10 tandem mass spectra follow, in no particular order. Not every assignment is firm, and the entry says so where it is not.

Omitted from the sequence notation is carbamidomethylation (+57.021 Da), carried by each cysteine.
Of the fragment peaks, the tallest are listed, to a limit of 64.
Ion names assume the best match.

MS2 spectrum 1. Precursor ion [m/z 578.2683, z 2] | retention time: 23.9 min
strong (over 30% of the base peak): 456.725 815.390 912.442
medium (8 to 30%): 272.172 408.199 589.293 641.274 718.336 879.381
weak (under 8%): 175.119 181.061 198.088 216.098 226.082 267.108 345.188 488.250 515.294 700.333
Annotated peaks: 175.119 -> y1 +R; 272.172 -> y2 +P; 488.250 -> y4 +SE; 589.293 -> y5 +T; 718.336 -> y6 +E; 815.390 -> y7 +P; 408.199 -> y7^2; 912.442 -> y8 +P; 456.725 -> y8^2; 700.333 -> y6-H2O; 226.082 -> b2-H2O; 216.098 -> a2; 641.274 -> internal-PPETSE
Best hit: QDPPETSEPR
Confidence: high

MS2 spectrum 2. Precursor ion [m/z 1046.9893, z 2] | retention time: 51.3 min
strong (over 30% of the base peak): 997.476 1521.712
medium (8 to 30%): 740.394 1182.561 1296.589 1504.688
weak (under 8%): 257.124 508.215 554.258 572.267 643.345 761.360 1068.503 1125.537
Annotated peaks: 643.345 -> y5; 740.394 -> y6 +P; 997.476 -> y8 +PC; 1125.537 -> y10 +GA; 1182.561 -> y11 +G; 1296.589 -> y12 +N; 1521.712 -> y14 +PQ; 761.360 -> y14^2; 572.267 -> b5; 1504.688 -> y14-NH3; 554.258 -> b5-H2O; 257.124 -> internal-QQ
Best hit: SVQQEPQNGGAPCPPLEER
Confidence: fairly high

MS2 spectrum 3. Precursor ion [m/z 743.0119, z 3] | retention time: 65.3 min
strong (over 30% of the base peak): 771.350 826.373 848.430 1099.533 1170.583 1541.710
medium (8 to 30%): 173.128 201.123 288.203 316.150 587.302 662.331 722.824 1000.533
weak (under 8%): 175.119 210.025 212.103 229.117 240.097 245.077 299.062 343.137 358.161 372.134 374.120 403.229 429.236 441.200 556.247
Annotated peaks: 175.119 -> y1 +R; 288.203 -> y2 +L; 403.229 -> y3 +D; 662.331 -> y5 +CV; 848.430 -> y7 +SV; 1099.533 -> y10 +GGH; 722.824 -> y13^2 +NCA; 1541.710 -> y14 +P; 771.350 -> y14^2; 201.123 -> b2 +SI; 316.150 -> b3 +D; 429.236 -> b4 +L; 826.373 -> y15-H2O^2; 173.128 -> a2; 212.103 -> internal-PN; 229.117 -> internal-ID; 358.161 -> internal-DLE; 372.134 -> internal-PNC
Best hit: SIDLEQPNCAGGHSVCVDLR
Confidence: high

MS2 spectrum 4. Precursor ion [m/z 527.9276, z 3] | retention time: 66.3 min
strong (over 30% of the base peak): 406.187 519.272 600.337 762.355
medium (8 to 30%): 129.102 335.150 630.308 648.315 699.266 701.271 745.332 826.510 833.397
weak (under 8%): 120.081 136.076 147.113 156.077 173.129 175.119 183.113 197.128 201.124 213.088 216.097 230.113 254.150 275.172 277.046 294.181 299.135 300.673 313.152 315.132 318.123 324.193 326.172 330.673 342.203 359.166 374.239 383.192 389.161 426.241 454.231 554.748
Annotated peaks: 175.119 -> y1 +R; 335.150 -> y2 +C; 406.187 -> y3 +A; 519.272 -> y4 +L; 648.315 -> y5 +E; 762.355 -> y6 +N; 833.397 -> y7 +A; 201.124 -> b2 +LS; 318.123 -> y2-NH3; 389.161 -> y3-NH3; 630.308 -> y5-H2O; 745.332 -> y6-NH3; 183.113 -> b2-H2O; 173.129 -> a2; 230.113 -> internal-TQ; 315.132 -> internal-ANE; 120.081 -> imm(F)
Best hit: LSTQFTAANELACR
Confidence: high

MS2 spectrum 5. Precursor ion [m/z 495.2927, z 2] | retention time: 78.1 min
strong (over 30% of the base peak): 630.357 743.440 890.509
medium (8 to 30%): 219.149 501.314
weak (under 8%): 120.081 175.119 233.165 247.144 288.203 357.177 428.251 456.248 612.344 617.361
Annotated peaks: 175.119 -> y1 +R; 288.203 -> y2 +I; 501.314 -> y4 +NV; 630.357 -> y5 +E; 743.440 -> y6 +L; 890.509 -> y7 +F; 247.144 -> b2 +VF; 612.344 -> y5-H2O; 219.149 -> a2; 357.177 -> internal-LEN; 456.248 -> internal-LENV; 120.081 -> imm(F)
Best hit: VFLENVIR
Confidence: high

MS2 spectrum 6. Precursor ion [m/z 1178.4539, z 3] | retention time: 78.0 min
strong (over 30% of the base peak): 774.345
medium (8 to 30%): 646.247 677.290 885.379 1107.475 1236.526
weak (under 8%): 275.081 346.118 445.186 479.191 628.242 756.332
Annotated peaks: 479.191 -> y4; 677.290 -> y6 +PT; 774.345 -> y7 +P; 1107.475 -> y10 +GFE; 1236.526 -> y11 +E; 275.081 -> b2 +NC; 346.118 -> b3 +A; 445.186 -> b4 +V; 756.332 -> y7-H2O; 885.379 -> y8-H2O; 628.242 -> internal-PPTGCD
Best hit: NCAVCNCGGGPCDSVTGECLEEGFEPPTGCDK
Confidence: fairly high

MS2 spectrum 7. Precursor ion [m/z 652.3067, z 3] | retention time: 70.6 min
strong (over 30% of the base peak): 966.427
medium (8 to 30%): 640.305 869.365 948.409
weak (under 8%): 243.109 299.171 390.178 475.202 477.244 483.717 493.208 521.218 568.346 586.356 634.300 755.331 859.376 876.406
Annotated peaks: 477.244 -> y4; 640.305 -> y5 +Y; 755.331 -> y6 +D; 869.365 -> y7 +N; 966.427 -> y8 +P; 483.717 -> y8^2; 390.178 -> b3 +FNQ; 521.218 -> b4 +M; 634.300 -> b5 +L; 876.406 -> b7 +NQ; 948.409 -> y8-H2O; 475.202 -> y8-NH3^2; 859.376 -> b7-NH3; 243.109 -> internal-NQ
Best hit: FNQMLNQIPNDYQSSR
Confidence: high

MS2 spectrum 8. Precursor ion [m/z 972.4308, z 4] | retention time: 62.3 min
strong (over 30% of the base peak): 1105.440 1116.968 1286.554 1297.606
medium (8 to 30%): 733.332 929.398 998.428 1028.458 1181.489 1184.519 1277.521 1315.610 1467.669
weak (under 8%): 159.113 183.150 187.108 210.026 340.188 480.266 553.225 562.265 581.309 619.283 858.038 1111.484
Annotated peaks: 562.265 -> y5; 619.283 -> y6 +G; 733.332 -> y7 +N; 1105.440 -> y10 +PCD; 553.225 -> y10^2; 1277.521 -> y12 +AT; 1116.968 -> y21^2; 1181.489 -> y22^2 +E; 1286.554 -> y24^2 +PL; 858.038 -> y24^3; 187.108 -> b2 +SV; 929.398 -> b8; 1028.458 -> b9 +V; 1315.610 -> b12 +SSL; 1184.519 -> b11-H2O; 1297.606 -> b12-H2O; 159.113 -> a2; 340.188 -> internal-PLE
Best hit: SVVCMTNHVSSLPLEGCGNNRPAEATPCDNGPCTGK
Confidence: fairly high

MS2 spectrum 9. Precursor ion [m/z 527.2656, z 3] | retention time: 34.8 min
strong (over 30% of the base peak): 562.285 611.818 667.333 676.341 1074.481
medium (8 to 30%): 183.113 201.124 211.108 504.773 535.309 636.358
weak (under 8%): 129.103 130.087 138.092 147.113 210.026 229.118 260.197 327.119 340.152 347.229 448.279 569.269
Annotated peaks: 147.113 -> y1 +K; 260.197 -> y2 +L; 347.229 -> y3 +S; 448.279 -> y4 +T; 535.309 -> y5 +S; 636.358 -> y6 +T; 504.773 -> y9^2 +RSE; 562.285 -> y10^2 +D; 611.818 -> y11^2 +V; 676.341 -> y12^2 +E; 229.118 -> b2 +EV; 129.103 -> y1-H2O; 130.087 -> y1-NH3; 667.333 -> y12-H2O^2; 211.108 -> b2-H2O; 340.152 -> b3-H2O; 201.124 -> a2
Best hit: EVEVDRSETSTSLK
Confidence: high

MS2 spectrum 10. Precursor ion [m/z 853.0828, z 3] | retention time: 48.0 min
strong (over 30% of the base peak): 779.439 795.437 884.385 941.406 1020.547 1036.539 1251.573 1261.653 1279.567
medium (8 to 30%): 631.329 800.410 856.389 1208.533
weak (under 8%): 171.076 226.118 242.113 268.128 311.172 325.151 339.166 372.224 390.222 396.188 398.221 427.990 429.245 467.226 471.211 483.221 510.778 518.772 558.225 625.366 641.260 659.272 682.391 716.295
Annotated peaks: none made
Best hit: not identified

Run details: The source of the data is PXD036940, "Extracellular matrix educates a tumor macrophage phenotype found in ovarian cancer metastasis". Sample organism: Homo sapiens. The peptides result from digestion with trypsin. Data acquired on Q Exactive.